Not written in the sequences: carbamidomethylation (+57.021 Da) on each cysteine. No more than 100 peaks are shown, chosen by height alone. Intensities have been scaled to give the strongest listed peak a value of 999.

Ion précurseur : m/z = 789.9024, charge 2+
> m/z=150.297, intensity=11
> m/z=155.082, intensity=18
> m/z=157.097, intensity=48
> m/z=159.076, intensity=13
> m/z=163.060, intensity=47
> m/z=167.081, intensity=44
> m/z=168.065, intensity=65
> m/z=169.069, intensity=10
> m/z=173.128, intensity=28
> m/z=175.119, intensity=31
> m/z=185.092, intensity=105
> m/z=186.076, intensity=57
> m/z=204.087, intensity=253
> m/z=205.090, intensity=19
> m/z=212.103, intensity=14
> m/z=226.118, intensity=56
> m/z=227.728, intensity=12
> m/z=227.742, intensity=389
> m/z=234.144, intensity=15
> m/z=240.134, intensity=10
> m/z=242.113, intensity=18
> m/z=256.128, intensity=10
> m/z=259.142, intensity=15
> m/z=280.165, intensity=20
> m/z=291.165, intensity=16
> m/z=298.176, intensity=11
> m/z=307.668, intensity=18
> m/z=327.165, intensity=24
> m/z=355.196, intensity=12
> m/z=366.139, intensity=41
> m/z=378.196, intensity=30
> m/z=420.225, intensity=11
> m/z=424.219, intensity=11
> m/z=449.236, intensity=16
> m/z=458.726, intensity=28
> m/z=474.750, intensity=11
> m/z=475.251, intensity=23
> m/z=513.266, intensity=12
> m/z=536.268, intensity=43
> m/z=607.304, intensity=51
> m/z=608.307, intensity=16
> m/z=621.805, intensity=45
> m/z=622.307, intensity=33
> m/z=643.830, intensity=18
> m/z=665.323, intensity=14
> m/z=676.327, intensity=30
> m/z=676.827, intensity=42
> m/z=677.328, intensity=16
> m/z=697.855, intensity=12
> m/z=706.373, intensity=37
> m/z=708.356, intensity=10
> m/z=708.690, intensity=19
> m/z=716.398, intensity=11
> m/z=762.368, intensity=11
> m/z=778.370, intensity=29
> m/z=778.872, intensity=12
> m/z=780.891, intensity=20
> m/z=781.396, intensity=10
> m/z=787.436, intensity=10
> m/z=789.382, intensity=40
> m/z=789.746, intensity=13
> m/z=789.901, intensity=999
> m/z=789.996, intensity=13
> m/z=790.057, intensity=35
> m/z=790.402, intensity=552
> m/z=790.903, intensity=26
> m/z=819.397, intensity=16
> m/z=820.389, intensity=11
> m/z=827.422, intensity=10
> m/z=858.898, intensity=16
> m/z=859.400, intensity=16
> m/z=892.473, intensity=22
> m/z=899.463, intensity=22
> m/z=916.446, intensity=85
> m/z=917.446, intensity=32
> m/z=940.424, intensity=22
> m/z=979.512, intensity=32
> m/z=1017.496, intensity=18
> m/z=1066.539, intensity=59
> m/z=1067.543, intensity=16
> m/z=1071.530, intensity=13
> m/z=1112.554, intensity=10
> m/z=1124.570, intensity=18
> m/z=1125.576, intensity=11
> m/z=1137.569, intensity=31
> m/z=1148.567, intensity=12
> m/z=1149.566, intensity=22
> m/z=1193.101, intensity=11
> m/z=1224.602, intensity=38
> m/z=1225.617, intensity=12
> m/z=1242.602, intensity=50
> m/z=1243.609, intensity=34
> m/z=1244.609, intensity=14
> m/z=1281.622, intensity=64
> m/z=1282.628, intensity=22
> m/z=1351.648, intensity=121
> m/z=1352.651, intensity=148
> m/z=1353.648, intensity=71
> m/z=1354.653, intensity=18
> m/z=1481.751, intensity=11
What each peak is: 234.144 y2, 291.165 y3, 378.196 y4, 449.236 y5, 536.268 y6, 607.304 y7, 706.373 y8, 892.473 y10, 979.512 y11, 1066.539 y12, 1137.569 y13, 1224.602 y14, 1281.622 y15, 697.855 y16(2+), 1481.751 y17, 185.092 b2, 298.176 b3, 355.196 b4, 513.266 b6, 787.436 y9-H2O, 167.081 b2-H2O, 280.165 b3-H2O, 424.219 b5-H2O, 1112.554 b13-H2O, 157.097 a2, 780.891 precursor-H2O(2+), 789.901 precursor(2+), 608.307 y7+i, 781.396 precursor-H2O(2+)+i, 790.402 precursor(2+)+i, 790.903 precursor(2+)+2i, 1067.543 y12+i, 1282.628 y15+i
Proposed peptide: PSIGSASSSVVASASGSK
Confidence: 99%
Chemical formula: C64H111N19O27
Theoretical neutral mass: 1577.7897 Da
Mass error: +0.4 ppm
Explained intensity: 50%
Precursor neutral mass: 1577.790 Da

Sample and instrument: The protease here was trypsin. Fragmentation was carried out by HCD.